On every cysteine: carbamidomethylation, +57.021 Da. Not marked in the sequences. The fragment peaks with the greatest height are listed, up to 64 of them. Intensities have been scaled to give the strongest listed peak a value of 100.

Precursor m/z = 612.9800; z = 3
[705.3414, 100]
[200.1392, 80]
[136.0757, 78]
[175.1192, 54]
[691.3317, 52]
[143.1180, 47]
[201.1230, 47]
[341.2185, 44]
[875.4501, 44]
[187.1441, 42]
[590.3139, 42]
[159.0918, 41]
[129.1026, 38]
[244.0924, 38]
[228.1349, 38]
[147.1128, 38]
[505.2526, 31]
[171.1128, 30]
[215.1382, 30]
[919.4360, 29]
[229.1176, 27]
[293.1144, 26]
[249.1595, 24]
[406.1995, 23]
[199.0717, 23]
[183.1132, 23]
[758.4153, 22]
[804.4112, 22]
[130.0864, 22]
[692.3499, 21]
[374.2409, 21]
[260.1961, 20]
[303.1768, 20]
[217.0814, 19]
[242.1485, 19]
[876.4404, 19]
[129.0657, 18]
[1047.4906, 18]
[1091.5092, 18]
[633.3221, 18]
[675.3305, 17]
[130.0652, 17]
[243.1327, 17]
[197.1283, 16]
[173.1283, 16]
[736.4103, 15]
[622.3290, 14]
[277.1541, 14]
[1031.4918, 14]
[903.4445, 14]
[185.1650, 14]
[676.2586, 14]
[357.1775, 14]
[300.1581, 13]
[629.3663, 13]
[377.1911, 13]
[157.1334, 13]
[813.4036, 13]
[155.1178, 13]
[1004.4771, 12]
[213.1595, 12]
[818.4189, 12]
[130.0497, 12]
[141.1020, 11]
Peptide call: NLLYELSEGIDSENLK
Probability: 0.99
Runners-up: none found
PTMs: none | Elemental formula: C80H129N19O30 | Calculated mass: 1835.9153 Da | Matched intensity: 39% | Bond coverage: 12 of 15 | Protein match: Caspase-10 (CASP10, Q92851) | Protein positions: 117-132 | Neutral mass: 1835.918 Da
Peak annotations: 129.1026 is y1-18; 130.0864 is y1-17; 136.0757 is imm(Y); 147.1128 is y1; 200.1392 is a2; 228.1349 is b2; 260.1961 is y2; 341.2185 is b3; 357.1775 is int ENL; 374.2409 is y3; 406.1995 is int LYE; 590.3139 is y5; 633.3221 is b5; 705.3414 is y6; 818.4189 is y7; 875.4501 is y8; 1004.4771 is y9; 1091.5092 is y10

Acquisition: This sample is of Homo sapiens origin. The digestion used trypsin. Precursors were fragmented using HCD.